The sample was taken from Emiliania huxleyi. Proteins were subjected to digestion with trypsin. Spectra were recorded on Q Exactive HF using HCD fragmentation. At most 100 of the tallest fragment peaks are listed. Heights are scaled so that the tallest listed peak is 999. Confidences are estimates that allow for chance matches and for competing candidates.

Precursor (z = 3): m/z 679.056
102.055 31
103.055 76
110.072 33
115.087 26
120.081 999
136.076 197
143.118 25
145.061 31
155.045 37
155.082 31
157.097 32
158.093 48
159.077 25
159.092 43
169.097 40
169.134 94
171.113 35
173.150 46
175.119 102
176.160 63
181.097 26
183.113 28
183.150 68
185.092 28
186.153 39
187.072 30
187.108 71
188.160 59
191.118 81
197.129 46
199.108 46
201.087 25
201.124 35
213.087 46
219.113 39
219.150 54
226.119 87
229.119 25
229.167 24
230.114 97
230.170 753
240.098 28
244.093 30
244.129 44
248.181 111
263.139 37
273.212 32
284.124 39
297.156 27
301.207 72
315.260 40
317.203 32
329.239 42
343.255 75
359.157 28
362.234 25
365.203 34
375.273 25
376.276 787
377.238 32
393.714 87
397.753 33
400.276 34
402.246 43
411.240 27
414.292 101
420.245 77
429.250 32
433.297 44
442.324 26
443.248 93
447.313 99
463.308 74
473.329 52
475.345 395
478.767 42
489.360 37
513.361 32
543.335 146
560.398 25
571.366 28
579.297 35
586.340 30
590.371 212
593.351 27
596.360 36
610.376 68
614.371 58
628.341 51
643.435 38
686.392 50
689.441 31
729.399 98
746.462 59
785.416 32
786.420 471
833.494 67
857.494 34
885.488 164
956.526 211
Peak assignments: 376.276 = y1 +K[TMT6plex], 475.345 = y2 +V, 590.371 = y3 +D, 689.441 = y4 +V, 746.462 = y5 +G, 833.494 = y6 +S, 301.207 = b1 +[TMT6plex]-A, 414.292 = b2 +L, 543.335 = b3 +E, 614.371 = b4 +A, 729.399 = b5 +D, 786.420 = b6 +G, 885.488 = b7 +V, 956.526 = b8 +A, 596.360 = b4-H2O, 273.212 = a1, 857.494 = a7, 143.118 = internal VA-CO, 145.061 = internal SG, 157.097 = internal GV, 159.077 = internal AD-CO, 169.097 = internal VS-H2O, 171.113 = internal VA, 187.072 = internal AD, 187.108 = internal VS, 191.118 = internal AF-CO, 201.087 = internal EA, 219.113 = internal AF, 226.119 = internal VSG-H2O, 244.093 = internal ADG, 244.129 = internal VSG, 359.157 = internal SGVD, 102.055 = imm(E), 120.081 = imm(F), 230.170 = whole tag
Call: [TMT6plex]-ALEADGVAFVSGVDVK[TMT6plex] (prob. 99%)
Modifications: a TMT 6/10/11-plex tag on the N-terminus and a TMT 6/10/11-plex tag on K16 | Matched intensity: 63% | Bonds covered: 14 of 15